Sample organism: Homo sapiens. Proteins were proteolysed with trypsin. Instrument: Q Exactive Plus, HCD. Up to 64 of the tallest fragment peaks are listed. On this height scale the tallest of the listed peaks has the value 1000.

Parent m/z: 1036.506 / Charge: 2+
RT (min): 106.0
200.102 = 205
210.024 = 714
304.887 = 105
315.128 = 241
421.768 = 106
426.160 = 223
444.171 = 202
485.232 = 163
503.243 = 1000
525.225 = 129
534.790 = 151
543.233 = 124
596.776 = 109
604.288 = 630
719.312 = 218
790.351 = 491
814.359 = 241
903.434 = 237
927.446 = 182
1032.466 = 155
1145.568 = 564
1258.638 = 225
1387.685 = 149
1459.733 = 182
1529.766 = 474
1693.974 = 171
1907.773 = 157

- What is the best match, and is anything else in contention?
  EDAQVAAEILEIADTPSGDK
Confidence: confident, 99%

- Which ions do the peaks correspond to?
  200.10	internal-AQ
315.13	internal-DAQ
426.16	b4-H2O
444.17	b4
485.23	y5-H2O
503.24	y5
525.23	b5-H2O
543.23	b5
604.29	y6
719.31	y7
790.35	y8
814.36	b8
903.43	y9
927.45	b9
1032.47	y10
1145.57	y11
1258.64	y12
1387.69	y13
1529.77	y15

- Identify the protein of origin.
  Annexin A6 (ANXA6, P08133), residues 521 to 540.

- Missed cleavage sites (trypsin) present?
  No site was missed.

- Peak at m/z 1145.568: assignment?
  m/z 1145.568 = y11; the last 11 residues (LEIADTPSGDK), charge 1+.